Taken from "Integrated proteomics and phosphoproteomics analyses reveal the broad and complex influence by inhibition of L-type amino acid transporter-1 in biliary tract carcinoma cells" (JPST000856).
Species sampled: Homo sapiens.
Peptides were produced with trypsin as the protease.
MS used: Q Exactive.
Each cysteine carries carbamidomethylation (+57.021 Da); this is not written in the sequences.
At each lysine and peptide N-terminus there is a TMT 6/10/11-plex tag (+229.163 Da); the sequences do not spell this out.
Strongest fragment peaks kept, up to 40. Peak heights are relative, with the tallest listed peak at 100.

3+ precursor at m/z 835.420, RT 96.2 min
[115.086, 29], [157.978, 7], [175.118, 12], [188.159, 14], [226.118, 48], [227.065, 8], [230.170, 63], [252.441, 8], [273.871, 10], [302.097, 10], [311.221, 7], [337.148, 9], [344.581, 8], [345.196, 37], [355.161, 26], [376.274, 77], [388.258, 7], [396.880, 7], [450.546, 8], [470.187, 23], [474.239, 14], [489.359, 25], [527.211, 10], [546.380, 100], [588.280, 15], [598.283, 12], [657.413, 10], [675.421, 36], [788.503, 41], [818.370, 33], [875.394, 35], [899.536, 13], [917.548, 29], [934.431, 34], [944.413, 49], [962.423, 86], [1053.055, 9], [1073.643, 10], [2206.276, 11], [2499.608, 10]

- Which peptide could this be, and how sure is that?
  {"N[+0.9840]ENTEGSPQEDGVELEGLK": "99%"}

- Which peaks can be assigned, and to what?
  376.274 -> y1 | 489.359 -> y2 | 546.380 -> y3 | 675.421 -> y4 | 788.503 -> y5 | 917.548 -> y6 | 1073.643 -> y8 | 345.196 -> b1 | 474.239 -> b2 | 588.280 -> b3 | 818.370 -> b5 | 875.394 -> b6 | 962.423 -> b7 | 657.413 -> y4-18 | 899.536 -> y6-18 | 944.413 -> b7-18 | 934.431 -> a7 | 226.118 -> internal-PQ | 302.097 -> internal-EDG | 337.148 -> internal-PQE-18 | 355.161 -> internal-PQE | 470.187 -> internal-PQED | 527.211 -> internal-PQEDG | 230.170 -> cleaved tag